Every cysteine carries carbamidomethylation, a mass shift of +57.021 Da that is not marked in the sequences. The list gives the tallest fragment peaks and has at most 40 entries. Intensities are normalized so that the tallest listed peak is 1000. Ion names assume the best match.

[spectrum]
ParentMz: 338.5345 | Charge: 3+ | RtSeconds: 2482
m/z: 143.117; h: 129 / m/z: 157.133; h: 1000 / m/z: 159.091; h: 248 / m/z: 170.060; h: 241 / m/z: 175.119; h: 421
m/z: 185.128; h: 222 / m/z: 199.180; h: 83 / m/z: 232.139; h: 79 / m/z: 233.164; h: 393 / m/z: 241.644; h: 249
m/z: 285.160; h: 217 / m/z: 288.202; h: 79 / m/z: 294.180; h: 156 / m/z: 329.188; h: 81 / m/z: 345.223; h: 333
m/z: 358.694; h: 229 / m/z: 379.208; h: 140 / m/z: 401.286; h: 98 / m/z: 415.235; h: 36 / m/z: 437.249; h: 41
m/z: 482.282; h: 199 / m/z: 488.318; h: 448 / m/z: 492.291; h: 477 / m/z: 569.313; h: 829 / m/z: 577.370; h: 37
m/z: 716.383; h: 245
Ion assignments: 175.119 (y1 +R), 232.139 (y2 +G), 345.223 (y3 +L), 482.282 (y4 +H), 241.644 (y4 2+), 569.313 (y5 +S), 285.160 (y5 2+), 716.383 (y6 +F), 358.694 (y6 2+), 415.235 (y7 2+ +L), 185.128 (b2 +AI), 157.133 (a2)
Putative IDs:
1) AILFSHLGR	confident, 99%
Precursor mass error: -0.1 ppm
Matched intensity: 61%
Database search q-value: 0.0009
Measured neutral mass: 1012.582 Da

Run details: Peptides were generated by digestion with trypsin. Mass spectrometer used: Q Exactive HF.